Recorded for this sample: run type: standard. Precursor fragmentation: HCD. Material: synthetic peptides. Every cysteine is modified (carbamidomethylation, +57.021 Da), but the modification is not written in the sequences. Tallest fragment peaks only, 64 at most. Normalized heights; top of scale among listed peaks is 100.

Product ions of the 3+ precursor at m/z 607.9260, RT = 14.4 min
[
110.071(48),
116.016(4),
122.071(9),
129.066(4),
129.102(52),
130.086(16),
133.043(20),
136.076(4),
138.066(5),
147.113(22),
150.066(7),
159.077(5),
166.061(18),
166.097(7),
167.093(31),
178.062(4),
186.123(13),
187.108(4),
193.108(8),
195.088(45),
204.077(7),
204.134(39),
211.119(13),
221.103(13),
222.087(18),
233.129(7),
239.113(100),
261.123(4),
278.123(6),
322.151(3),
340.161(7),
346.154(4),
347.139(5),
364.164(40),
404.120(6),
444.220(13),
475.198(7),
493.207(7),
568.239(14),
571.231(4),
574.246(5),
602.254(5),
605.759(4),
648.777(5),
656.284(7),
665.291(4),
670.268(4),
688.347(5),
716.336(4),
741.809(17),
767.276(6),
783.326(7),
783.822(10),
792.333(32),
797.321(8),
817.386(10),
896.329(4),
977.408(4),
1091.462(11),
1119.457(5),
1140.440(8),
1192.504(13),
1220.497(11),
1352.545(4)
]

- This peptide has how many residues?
  Length: 15 residues.

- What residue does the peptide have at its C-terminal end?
  That is lysine (K).

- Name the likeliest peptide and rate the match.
  THTGERPFECNECGK
Probability correct: 99%
Not ruled out: none

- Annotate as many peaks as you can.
  239.11 -> b2, 129.10 -> y1-H2O, 110.07 -> immonium H, 364.16 -> y3, 204.13 -> y2, 792.33 -> y13++, 147.11 -> y1, 133.04 -> immonium C(cam), 741.81 -> y12++, 130.09 -> y1-NH3, 186.12 -> y2-H2O, 444.22 -> TGER internal, 221.10 -> b2-H2O, 211.12 -> a2, 783.82 -> y13-NH3++, 1140.44 -> y9, 475.20 -> y4-H2O, 493.21 -> y4, 340.16 -> b3, 656.28 -> b11-H2O++, 783.33 -> y13-H2O++, 767.28 -> y6, 404.12 -> ECN internal, 574.25 -> y14+++, 648.78 -> y10++, 347.14 -> y3-NH3, 602.25 -> parent-NH3+++, 159.08 -> TG internal, 346.15 -> y3-H2O, 896.33 -> y7, 665.29 -> b11++, 187.11 -> y2-NH3, 322.15 -> b3-H2O